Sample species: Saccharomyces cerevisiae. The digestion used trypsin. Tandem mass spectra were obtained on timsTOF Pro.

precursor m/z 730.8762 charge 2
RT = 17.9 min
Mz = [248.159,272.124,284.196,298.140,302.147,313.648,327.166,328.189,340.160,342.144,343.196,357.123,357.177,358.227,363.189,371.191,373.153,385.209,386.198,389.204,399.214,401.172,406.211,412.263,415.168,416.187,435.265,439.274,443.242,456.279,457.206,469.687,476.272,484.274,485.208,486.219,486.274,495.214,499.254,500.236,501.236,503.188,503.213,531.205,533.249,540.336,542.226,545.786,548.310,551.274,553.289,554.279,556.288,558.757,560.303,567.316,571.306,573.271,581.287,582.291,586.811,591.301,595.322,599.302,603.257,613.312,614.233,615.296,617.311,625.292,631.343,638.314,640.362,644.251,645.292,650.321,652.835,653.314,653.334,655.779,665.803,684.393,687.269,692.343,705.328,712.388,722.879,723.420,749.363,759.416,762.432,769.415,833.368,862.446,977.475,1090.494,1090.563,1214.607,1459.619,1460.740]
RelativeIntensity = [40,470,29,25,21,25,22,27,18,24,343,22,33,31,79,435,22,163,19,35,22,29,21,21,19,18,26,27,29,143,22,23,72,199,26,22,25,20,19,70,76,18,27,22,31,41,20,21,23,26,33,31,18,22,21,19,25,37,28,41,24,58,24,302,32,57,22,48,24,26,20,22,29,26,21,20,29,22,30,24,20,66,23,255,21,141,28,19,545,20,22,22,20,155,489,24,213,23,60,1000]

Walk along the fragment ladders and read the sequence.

A neutral mass of 1459.738 Da follows from the precursor at m/z 730.8762 with charge 2+.

For the y series, read from the C-terminus and start from water plus a proton (19.018):
y2 248.159: +229.141 = a gap (could be K + T, in either order)
y3 363.189: +115.030 = D
y4 476.272: +113.083 = L/I
y5 591.301: +115.029 = D
y6 692.343: +101.042 = T
y7 749.363: +57.020 = G
y8 862.446: +113.083 = L/I
y9 977.475: +115.029 = D
y10 1090.563: +113.088 = L/I
Intact peptide (MH+) less the final y ion: 370.18 = an unread stretch

b ladder as read from the N-terminus, with a proton (1.007) as the base:
b? 272.124: +271.117 = a gap (could be D + R, in either order)
b? 371.191: +99.067 = V
b? 484.274: +113.083 = L/I
b? 599.302: +115.028 = D
b? 712.388: +113.086 = L/I
b? 769.415: +57.027 = G

These steps get as far as [271.117 Da]VLDLGTDLD[229.141 Da], leaving the gaps open. Mass does not tell L from I, so L stands for either.

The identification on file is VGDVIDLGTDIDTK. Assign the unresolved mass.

VGD accounts for the 271.117 gap (calc. 271.117).
TK accounts for the 229.141 gap (calc. 229.143).
Whole peptide: calculated 1459.741 Da, measured 1459.738.

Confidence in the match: very strong
Fragment annotation: 248.159 y2, 272.124 b3, 328.189 internal-DVI, 343.196 a4, 363.189 y3, 371.191 b4, 385.209 internal-GDVI, 456.279 a5, 476.272 y4, 484.274 b5, 545.786 y10(2+), 571.306 a6, 581.287 b6-18, 586.811 y11-17(2+), 591.301 y5, 595.322 y11(2+), 599.302 b6, 652.835 y12(2+), 653.334 y12(2+) iso1, 684.393 a7, 692.343 y6, 712.388 b7, 749.363 y7, 769.415 b8, 862.446 y8, 977.475 y9, 1090.563 y10, 1460.740 precursor